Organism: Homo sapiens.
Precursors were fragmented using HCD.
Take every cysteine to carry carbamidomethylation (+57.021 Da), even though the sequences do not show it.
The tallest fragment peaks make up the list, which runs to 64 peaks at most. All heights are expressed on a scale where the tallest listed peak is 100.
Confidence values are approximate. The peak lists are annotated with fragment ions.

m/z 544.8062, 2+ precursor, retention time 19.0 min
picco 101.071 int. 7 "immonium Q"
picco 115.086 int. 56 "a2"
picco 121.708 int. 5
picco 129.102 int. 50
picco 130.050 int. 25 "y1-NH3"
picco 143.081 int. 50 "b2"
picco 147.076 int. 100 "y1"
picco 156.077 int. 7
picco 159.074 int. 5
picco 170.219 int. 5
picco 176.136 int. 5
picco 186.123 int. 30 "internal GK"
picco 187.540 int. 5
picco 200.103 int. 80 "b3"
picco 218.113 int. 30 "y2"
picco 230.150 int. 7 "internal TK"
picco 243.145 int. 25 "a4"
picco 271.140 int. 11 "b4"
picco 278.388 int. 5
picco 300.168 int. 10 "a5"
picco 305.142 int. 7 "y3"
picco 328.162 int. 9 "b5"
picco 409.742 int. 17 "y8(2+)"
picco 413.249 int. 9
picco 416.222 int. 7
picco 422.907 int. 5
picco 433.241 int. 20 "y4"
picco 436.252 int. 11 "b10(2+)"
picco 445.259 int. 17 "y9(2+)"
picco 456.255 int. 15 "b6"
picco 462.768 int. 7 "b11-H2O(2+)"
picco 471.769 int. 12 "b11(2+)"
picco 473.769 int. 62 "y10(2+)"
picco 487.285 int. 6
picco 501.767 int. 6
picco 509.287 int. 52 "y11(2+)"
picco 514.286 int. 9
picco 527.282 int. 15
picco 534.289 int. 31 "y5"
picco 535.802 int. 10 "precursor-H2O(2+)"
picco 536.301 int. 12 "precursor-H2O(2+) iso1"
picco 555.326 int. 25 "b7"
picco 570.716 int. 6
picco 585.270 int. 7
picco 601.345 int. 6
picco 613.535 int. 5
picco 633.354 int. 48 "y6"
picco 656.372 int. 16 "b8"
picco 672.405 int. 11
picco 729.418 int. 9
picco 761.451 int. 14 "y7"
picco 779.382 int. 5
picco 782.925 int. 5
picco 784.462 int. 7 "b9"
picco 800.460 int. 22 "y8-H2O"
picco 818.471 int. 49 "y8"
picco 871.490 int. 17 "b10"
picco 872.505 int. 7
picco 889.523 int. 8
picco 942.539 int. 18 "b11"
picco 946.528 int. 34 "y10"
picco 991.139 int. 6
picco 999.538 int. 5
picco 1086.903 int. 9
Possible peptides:
1) AAGAGKVTKSAQ: 0.99
Share of listed intensity explained: 81%
Cleavages seen: 11 of 11